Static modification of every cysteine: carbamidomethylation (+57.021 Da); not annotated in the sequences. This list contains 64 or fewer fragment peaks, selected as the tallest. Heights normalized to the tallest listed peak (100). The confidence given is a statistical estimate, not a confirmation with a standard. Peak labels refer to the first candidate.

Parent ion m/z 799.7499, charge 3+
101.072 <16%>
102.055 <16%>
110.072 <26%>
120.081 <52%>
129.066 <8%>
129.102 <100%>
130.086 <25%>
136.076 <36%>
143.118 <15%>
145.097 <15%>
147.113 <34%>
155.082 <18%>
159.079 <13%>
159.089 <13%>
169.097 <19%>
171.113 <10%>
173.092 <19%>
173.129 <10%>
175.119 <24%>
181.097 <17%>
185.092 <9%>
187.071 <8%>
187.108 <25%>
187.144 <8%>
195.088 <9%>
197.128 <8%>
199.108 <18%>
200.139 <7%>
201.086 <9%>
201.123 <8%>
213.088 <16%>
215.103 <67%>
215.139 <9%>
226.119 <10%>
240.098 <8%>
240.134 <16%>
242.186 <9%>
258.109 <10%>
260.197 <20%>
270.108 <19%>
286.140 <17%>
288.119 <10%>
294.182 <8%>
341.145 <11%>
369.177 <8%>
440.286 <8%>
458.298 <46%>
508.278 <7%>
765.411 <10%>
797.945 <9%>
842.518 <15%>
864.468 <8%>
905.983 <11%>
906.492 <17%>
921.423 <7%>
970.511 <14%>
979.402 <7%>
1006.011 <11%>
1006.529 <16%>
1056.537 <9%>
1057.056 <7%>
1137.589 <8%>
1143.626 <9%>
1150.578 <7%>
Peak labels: y1 +K 147.113; y2 +L 260.197; y4 +PT 458.298; y7 +SGY 765.411; y8 +V 864.468; y14++ 797.945; y16++ +TD 905.983; y17++ +E 970.511; y18++ +A 1006.011; y19++ +T 1056.537; b2 +VD 215.103; b3 +A 286.140; y1-H2O 129.102; y1-NH3 130.086; y2-H2O 242.186; y4-H2O 440.286; b4-H2O 369.177; a2 187.108; int. DAT-H2O 270.108; int. DAT 288.119; imm. E 102.055; imm. F 120.081; imm. Y 136.076; y16++ iso1 906.492
Interpretation: VDATAETDLAKRFDVSGYPTLK, 0.99
Mods: none
Calculated mass: 2396.2224 Da
Backbone bonds with an ion: 11 of 21

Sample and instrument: Derived from Homo sapiens. Sample conditions: material: peripheral blood mononuclear cells; treatment: inflammatory stimulation; extract: cytoplasmic protein fraction; method: Q Exactive, shotgun LC-MS/MS. Protein digestion was performed with trypsin. The fragments were produced by HCD.